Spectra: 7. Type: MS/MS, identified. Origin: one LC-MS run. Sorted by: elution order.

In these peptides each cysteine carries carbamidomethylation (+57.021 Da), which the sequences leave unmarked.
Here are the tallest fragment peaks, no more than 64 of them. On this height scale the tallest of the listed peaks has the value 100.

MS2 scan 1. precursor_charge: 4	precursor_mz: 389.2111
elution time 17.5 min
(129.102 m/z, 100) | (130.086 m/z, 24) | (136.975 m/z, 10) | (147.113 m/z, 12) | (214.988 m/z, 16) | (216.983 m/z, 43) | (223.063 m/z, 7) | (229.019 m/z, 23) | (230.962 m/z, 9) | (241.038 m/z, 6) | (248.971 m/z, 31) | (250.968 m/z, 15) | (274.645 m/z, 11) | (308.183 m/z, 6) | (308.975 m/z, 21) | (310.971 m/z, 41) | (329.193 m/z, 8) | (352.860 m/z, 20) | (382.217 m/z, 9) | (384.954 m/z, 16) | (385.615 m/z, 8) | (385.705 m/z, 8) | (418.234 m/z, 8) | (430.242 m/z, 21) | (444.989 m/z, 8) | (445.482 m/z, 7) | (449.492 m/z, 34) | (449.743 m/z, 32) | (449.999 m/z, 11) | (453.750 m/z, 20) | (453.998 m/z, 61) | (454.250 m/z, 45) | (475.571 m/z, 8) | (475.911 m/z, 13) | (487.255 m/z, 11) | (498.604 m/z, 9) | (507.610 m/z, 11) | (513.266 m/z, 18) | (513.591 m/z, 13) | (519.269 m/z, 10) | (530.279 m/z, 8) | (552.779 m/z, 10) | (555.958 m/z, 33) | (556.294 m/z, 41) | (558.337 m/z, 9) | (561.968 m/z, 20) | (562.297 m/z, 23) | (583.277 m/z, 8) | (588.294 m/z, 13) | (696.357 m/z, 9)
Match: KIHADMDGKKTPRG
Posterior probability: 0.90
Fragment annotation:
| m/z | ion |
|---|---|
| 274.65 | b5-NH3 2+ |
| 329.19 | y3 |
| 384.95 | prec-NH3 4+ |
| 430.24 | y4 |
| 475.91 | y13 3+ |
| 552.78 | y10 2+ |
| 558.34 | y5 |
| 588.29 | y11 2+ |
| 696.36 | b6 |

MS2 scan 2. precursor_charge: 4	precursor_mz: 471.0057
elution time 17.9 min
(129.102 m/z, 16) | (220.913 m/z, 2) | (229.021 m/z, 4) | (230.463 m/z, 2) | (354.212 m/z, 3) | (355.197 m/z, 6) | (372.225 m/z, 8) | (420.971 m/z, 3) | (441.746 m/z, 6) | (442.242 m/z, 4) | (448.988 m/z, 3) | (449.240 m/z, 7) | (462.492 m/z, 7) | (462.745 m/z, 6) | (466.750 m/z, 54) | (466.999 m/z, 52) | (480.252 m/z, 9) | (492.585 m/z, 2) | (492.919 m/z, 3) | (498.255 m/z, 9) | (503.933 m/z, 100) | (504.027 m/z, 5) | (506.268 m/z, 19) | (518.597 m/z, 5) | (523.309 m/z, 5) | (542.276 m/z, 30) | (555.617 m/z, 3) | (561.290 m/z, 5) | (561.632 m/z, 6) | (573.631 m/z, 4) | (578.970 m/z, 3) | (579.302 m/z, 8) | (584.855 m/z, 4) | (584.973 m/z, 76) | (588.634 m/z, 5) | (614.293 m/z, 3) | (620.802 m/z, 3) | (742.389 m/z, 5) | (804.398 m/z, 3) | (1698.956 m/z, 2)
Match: KKDLRNDEHTRRELA
Posterior probability: 0.90
Fragment annotation:
| m/z | ion |
|---|---|
| 129.10 | b2 2+ |
| 354.21 | b3-H2O |
| 355.20 | b3-NH3 |
| 372.23 | b3 |
| 441.75 | y7 2+ |
| 466.75 | prec-NH3 4+ |
| 467.00 | prec-NH3 4+ M+1 |
| 503.93 | y12 3+ |
| 506.27 | y8 2+ |
| 542.28 | y13 3+ |
| 584.97 | y14 3+ |
| 620.80 | y10 2+ |
| 804.40 | y13-NH3 2+ |

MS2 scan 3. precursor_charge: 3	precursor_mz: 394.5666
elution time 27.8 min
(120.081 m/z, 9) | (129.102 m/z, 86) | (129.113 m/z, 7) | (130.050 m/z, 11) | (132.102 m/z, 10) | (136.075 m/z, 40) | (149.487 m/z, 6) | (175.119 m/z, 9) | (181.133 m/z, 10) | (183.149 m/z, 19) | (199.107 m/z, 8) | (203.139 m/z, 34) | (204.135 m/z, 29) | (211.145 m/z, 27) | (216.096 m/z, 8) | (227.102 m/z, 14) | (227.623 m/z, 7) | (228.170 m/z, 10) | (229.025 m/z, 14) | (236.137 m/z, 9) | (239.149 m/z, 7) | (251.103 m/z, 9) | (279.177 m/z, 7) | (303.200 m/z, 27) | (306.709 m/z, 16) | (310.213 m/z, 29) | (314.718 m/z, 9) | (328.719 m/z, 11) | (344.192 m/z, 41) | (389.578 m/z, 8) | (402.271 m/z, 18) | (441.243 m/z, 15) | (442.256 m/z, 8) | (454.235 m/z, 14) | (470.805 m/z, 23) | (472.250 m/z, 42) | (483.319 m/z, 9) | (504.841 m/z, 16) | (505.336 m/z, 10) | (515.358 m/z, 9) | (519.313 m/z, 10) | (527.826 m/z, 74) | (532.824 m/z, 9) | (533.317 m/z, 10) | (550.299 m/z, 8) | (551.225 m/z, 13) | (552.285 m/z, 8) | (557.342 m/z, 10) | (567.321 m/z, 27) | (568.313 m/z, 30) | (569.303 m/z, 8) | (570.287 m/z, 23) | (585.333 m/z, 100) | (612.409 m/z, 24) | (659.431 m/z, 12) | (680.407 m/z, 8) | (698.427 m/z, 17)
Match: KSQPEPLVVKG
Posterior probability: 0.99
Fragment annotation:
| m/z | ion |
|---|---|
| 199.11 | b2-NH3 |
| 204.14 | y2 |
| 303.20 | y3 |
| 306.71 | y6 2+ |
| 344.19 | b3 |
| 402.27 | y4 |
| 441.24 | b4 |
| 515.36 | y5 |
| 552.29 | b5-H2O |
| 570.29 | b5 |
| 612.41 | y6 |

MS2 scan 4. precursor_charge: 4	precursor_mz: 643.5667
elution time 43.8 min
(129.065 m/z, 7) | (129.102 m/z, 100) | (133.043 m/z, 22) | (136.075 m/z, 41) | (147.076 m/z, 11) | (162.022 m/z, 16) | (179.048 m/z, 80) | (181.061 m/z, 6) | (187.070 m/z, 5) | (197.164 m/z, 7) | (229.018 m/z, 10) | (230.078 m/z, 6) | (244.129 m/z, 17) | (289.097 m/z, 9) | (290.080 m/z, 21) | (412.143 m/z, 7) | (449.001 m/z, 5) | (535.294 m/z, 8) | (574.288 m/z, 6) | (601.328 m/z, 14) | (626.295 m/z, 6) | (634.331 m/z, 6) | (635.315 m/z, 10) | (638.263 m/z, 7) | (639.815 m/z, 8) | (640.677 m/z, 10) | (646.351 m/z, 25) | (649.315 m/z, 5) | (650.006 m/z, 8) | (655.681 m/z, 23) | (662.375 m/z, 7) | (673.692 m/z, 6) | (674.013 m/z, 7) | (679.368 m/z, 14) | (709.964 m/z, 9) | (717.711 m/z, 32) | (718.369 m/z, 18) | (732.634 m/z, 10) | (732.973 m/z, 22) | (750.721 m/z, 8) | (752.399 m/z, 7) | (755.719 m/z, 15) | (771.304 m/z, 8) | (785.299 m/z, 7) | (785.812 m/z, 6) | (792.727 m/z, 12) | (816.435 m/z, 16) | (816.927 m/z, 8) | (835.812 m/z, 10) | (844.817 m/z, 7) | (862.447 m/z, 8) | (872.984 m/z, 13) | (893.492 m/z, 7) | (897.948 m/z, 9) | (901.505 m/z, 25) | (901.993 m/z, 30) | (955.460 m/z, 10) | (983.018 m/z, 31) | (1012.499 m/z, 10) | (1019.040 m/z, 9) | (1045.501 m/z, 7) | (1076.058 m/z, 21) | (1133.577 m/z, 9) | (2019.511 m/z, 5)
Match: KIYEKDEEKQRALLGYADNQC
Posterior probability: 0.90
Fragment annotation:
| m/z | ion |
|---|---|
| 133.04 | imm C(cam) |
| 136.08 | imm Y |
| 179.05 | y1 |
| 289.10 | y2-H2O |
| 290.08 | y2-NH3 |
| 601.33 | b15 3+ |
| 655.68 | b16 3+ |
| 662.38 | b5 |
| 679.37 | b17 3+ |
| 717.71 | b18 3+ |
| 755.72 | b19 3+ |
| 816.44 | b13 2+ |
| 872.98 | b14 2+ |
| 901.51 | b15 2+ |
| 983.02 | b16 2+ |
| 1076.06 | b18 2+ |

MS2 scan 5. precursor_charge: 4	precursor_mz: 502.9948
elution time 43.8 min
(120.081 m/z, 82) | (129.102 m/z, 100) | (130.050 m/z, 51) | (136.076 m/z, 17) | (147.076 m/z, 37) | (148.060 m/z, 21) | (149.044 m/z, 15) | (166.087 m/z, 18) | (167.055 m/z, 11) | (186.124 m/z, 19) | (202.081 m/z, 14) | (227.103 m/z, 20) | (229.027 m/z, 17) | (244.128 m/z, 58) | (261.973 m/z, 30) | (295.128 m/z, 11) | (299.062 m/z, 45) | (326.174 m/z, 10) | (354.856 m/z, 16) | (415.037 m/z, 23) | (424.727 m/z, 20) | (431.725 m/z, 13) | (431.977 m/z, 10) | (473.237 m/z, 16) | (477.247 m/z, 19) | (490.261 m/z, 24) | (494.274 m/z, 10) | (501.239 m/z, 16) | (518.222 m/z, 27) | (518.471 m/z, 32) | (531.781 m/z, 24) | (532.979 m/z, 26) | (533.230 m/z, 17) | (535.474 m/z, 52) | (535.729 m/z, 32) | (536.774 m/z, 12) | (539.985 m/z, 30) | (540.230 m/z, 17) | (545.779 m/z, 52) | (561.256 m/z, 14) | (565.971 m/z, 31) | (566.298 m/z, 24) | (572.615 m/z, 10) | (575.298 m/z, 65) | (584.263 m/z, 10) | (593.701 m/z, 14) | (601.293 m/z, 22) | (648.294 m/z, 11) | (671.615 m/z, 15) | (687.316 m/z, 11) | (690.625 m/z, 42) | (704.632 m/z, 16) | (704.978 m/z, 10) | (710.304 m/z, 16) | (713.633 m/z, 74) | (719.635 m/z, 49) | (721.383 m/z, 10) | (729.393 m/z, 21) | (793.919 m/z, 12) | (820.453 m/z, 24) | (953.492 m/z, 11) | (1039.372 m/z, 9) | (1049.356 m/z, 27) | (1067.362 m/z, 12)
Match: KTQDQISNIKYHEEFE
Posterior probability: 0.90
Fragment annotation:
| m/z | ion |
|---|---|
| 120.08 | imm F |
| 130.05 | y1-H2O |
| 136.08 | imm Y |
| 148.06 | y1 |
| 295.13 | y2 |
| 473.24 | b4 |
| 584.26 | b5-NH3 |
| 601.29 | b5 |
| 648.29 | y10 2+ |

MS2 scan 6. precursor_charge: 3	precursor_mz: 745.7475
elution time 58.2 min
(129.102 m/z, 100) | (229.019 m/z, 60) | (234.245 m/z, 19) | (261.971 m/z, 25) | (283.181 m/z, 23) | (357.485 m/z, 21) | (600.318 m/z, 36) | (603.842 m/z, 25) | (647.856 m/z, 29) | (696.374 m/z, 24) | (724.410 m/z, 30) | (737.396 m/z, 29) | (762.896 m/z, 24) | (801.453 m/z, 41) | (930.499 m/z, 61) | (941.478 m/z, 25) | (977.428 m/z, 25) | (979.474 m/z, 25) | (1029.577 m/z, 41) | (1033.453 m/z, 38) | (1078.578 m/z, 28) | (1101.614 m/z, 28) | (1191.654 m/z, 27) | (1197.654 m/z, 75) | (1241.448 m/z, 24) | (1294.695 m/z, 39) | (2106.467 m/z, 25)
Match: KKGTVLCGPPPAVENASLIGAR
Posterior probability: 0.90
Fragment annotation:
| m/z | ion |
|---|---|
| 129.10 | b2 2+ |
| 603.84 | b12 2+ |
| 647.86 | y13 2+ |
| 696.37 | y14 2+ |
| 801.45 | y8 |
| 930.50 | y9 |
| 1029.58 | y10 |
| 1197.65 | y12 |
| 1294.70 | y13 |

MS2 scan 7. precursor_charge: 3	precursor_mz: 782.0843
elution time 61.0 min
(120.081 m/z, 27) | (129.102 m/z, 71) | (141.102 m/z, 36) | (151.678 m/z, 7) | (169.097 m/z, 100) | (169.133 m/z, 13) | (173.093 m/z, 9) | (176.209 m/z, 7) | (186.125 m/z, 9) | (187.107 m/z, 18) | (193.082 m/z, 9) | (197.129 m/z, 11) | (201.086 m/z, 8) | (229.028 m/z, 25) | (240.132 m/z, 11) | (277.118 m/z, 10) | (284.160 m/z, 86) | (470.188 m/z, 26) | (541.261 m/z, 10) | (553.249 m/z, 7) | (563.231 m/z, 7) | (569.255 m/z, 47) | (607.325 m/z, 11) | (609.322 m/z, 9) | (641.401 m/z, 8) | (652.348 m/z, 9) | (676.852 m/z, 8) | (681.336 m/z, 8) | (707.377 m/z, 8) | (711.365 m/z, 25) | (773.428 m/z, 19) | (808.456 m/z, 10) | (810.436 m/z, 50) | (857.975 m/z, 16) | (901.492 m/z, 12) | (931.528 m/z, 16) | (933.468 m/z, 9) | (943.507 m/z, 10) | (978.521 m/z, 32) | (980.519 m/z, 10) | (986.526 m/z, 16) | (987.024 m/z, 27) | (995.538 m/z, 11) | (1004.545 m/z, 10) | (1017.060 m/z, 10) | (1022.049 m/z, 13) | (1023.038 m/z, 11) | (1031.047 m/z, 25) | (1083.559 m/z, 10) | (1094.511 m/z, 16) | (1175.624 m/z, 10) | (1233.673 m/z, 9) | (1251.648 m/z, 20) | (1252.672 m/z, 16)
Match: KIPENEVPAPVKPVTDSTSAPAP
Posterior probability: 0.90
Fragment annotation:
| m/z | ion |
|---|---|
| 169.10 | y2-H2O |
| 187.11 | y2 |
| 240.13 | int(APA) |
| 284.16 | y3 |
| 470.19 | int(PENE) |
| 569.26 | int(PENEV) |
| 711.37 | b6 |
| 810.44 | b7 |
| 857.98 | b16 2+ |
| 901.49 | b17 2+ |
| 943.51 | b18-NH3 2+ |
| 978.52 | b9 |
| 986.53 | b19-H2O 2+ |
| 987.02 | b19-NH3 2+ |
| 995.54 | b19 2+ |
| 1022.05 | b20-H2O 2+ |
| 1031.05 | b20 2+ |
| 1251.65 | y13-H2O |

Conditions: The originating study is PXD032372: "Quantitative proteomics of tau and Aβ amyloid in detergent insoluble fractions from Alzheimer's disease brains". Derived from Homo sapiens. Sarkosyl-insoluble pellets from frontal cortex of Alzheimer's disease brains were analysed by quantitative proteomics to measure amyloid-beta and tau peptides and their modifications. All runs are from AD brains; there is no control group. 1% sarkosyl extraction of frontal cortex, 100,000g pellet, trypsin or Lys-N digestion, stable isotope labelled standards, label-free LC-MS/MS on Orbitrap. Sample conditions: material: frontal cortex; clinical group: Alzheimer's disease. The proteins had been digested by Lys-N. Acquisition details: instrument Orbitrap Eclipse, fragmentation HCD.